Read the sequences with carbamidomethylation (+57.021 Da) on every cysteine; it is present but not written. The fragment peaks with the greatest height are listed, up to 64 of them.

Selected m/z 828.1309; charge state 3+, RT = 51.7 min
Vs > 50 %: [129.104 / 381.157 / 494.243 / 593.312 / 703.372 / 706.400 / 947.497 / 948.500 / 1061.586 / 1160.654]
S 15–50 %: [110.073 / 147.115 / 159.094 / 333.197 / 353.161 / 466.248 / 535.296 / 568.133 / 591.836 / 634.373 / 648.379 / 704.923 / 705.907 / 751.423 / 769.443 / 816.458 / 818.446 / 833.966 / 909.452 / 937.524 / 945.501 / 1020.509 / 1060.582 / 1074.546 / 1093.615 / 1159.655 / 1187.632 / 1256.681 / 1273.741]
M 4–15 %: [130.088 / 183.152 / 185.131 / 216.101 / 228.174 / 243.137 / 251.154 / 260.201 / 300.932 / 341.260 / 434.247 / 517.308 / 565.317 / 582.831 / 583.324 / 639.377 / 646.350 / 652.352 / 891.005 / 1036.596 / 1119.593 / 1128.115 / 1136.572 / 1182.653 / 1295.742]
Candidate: KVIGNKPASGTEILEELGEEQLK
Confidence: very high
Modified residues: none; Calculated monoisotopic mass: 2481.3326 Da; Error: +15.4 ppm; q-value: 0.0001; Source protein: Phosphopentomutase (deoB, A0A1D2KBN2); Observed mass: 2481.371 Da
Peak labels:
147.12 y1
260.20 y2
517.31 y4
646.35 y5
703.37 y6
816.46 y7
945.50 y8
1074.55 y9
1187.63 y10
1128.12 y21++
228.17 b2
341.26 b3
591.84 b12++
1295.74 b13
648.38 b13++
704.92 b14++
769.44 b15++
833.97 b16++
129.10 y1-H2O
130.09 y1-NH3
1119.59 y21-NH3++
1036.60 b11-NH3
582.83 b12-H2O++
583.32 b12-NH3++
639.38 b13-H2O++
216.10 internal-ASG

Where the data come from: The proteins had been digested by trypsin. Instrument: Q Exactive HF-X, HCD.